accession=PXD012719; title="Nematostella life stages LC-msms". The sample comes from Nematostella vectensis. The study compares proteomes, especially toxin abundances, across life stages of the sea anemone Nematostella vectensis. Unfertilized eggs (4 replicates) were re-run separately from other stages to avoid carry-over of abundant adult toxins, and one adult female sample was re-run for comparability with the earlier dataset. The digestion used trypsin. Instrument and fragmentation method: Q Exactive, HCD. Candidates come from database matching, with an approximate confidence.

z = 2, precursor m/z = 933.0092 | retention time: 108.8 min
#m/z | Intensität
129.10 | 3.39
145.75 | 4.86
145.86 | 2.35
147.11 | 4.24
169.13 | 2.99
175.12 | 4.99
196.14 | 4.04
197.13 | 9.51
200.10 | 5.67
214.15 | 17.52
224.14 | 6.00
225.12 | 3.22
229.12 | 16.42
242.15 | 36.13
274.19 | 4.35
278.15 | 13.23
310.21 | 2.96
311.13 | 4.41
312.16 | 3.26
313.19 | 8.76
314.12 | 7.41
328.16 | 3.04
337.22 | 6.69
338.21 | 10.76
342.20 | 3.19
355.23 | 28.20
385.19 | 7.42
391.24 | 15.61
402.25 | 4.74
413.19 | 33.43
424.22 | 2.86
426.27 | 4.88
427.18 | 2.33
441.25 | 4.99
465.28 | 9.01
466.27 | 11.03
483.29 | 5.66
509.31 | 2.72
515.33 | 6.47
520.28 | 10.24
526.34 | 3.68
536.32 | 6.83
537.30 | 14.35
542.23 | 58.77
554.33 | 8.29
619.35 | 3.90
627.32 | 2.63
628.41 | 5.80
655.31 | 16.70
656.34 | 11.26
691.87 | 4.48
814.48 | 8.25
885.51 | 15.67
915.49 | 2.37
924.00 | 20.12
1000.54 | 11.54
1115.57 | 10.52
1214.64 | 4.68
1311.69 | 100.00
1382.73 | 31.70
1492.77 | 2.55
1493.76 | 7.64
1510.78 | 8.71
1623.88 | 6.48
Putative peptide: QLLQAPVDDAGEILQVR 0.99
Modifications: none | Mass error: -0.8 ppm | Backbone bonds with an ion: 14 of 16 | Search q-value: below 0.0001 | Stretches of unproven order: Q1-L2, G11-E12
Annotation:
175.12  y(1) +R
274.19  y(2) +V
402.25  y(3) +Q
515.33  y(4) +L
628.41  y(5) +I
814.48  y(7) +GE
885.51  y(8) +A
1000.54  y(9) +D
1115.57  y(10) +D
1214.64  y(11) +V
1311.69  y(12) +P
656.34  y(12) 2+
1382.73  y(13) +A
691.87  y(13) 2+
1510.78  y(14) +Q
1623.88  y(15) +L
242.15  b(2) +QL
355.23  b(3) +L
483.29  b(4) +Q
554.33  b(5) +A
1492.77  y(14)-H2O
1493.76  y(14)-NH3
224.14  b(2)-H2O
225.12  b(2)-NH3
337.22  b(3)-H2O
338.21  b(3)-NH3
465.28  b(4)-H2O
466.27  b(4)-NH3
536.32  b(5)-H2O
537.30  b(5)-NH3
214.15  a(2)
526.34  a(5)
924.00  parent-H2O 2+
169.13  internal PV-CO
197.13  internal PV
200.10  internal QA
312.16  internal PVD
313.19  internal LQA
426.27  internal LLQA
427.18  internal PVDD